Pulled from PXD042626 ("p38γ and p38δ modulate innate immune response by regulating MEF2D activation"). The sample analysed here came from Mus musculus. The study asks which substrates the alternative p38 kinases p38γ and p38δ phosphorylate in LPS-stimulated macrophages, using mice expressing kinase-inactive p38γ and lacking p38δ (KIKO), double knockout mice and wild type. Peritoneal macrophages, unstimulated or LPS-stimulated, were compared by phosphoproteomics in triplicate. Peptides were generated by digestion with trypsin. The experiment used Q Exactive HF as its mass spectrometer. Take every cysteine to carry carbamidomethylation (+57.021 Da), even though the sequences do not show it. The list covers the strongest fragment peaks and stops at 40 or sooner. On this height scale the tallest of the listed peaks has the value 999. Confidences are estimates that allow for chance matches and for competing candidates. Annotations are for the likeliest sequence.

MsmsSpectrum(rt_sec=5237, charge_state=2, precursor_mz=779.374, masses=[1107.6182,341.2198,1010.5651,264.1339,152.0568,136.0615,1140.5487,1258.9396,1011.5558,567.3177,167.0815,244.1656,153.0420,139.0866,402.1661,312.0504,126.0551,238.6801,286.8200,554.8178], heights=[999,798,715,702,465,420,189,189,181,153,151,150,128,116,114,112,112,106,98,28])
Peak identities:
ion	m/z
y10	1107.62
y3	341.22
y9	1010.57
y5	567.32
y2	244.17
Rank 1: DAS[+79.9663]PPPAFKPEPPK (good, 90%)
Formula: C69H105N16O23P | Calculated mass: 1556.7276 Da | Intensity explained: 47% | Bonds covered: 5 of 13 | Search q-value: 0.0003 | Protein's organism: Mus musculus | Measured neutral mass: 1556.733 Da | Residues the ladder does not order: D1-P4, P6-K9, P10-E11, P13-K14